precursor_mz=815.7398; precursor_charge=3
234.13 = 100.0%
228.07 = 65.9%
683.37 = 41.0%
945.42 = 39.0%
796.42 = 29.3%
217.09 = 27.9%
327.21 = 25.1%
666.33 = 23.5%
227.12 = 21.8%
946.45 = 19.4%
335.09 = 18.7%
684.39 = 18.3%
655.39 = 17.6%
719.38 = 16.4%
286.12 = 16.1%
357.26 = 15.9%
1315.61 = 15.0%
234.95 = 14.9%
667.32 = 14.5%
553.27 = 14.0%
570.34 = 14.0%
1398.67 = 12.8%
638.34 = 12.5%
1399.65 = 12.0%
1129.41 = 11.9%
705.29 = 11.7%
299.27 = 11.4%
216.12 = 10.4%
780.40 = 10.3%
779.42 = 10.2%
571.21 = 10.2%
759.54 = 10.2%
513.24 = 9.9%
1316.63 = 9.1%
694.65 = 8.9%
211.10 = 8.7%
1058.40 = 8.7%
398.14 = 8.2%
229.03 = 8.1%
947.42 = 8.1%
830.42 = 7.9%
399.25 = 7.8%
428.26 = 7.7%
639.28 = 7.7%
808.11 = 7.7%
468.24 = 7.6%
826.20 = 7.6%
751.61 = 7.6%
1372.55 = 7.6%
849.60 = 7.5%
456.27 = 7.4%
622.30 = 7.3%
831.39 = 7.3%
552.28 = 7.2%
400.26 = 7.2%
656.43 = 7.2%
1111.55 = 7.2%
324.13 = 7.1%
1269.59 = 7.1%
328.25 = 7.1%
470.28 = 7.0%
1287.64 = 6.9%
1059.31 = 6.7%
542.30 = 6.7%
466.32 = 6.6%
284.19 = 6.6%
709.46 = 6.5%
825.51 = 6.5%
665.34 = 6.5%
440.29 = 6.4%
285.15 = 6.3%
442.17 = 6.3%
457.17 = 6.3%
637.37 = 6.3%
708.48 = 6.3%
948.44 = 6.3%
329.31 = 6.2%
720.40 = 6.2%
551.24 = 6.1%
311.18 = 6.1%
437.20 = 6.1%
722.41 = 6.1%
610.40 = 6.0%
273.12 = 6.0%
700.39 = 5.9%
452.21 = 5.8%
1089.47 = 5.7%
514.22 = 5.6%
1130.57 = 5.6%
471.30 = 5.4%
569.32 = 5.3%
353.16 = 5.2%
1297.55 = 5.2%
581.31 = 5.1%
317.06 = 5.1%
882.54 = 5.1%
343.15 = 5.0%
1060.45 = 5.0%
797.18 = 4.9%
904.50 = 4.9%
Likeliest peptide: LNVADGIIPEPLGGAHADPSWTSQ
Assignment confidence: 0.90
Modified residues: none | Monoisotopic mass: 2444.1972 Da | Error: +0.2 ppm | Share of listed intensity explained: 43% | Measured neutral mass: 2444.198 Da | Order not fixed by the main ion series: L1-N2, P9-A15, H16-D18, P19-W21, S23-Q24
Fragment annotation: 211.10 = b2-NH3, 216.12 = y2-H2O, 217.09 = y2-NH3, 228.07 = b2, 234.13 = y2, 299.27 = a3, 327.21 = b3, 335.09 = y3, 398.14 = b4, 513.24 = b5, 542.30 = a6, 552.28 = b6-H2O, 553.27 = b6-NH3, 570.34 = b6, 655.39 = a7 or y13-NH3 2+, 666.33 = b7-NH3, 683.37 = b7, 684.39 = b7 M+1, 705.29 = y6, 709.46 = b15 2+, 779.42 = b8-NH3, 796.42 = b8, 825.51 = y16 2+

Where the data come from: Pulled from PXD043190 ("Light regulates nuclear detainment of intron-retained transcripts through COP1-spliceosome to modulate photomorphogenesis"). Sample species: Arabidopsis thaliana. The study asks how light and the E3 ligase COP1 control intron retention and nuclear detainment of intron-retained transcripts through the spliceosome during Arabidopsis seedling photomorphogenesis. For this proteomics part, tagged dominant cop1-6 suppressor proteins (DCS1–DCS6) were immunoprecipitated from overexpression lines, and co-purified proteins were identified to define the DCS interactomes and their links to the spliceosome. Conditions of this sample: genotype: DCS6 overexpression (YFP tag); treatment: immunoprecipitation bait DCS6 (YFP tag). Digestion protease: trypsin. Spectra from Orbitrap Fusion, fragmentation method HCD. Fragment tolerance: 0.5 m/z.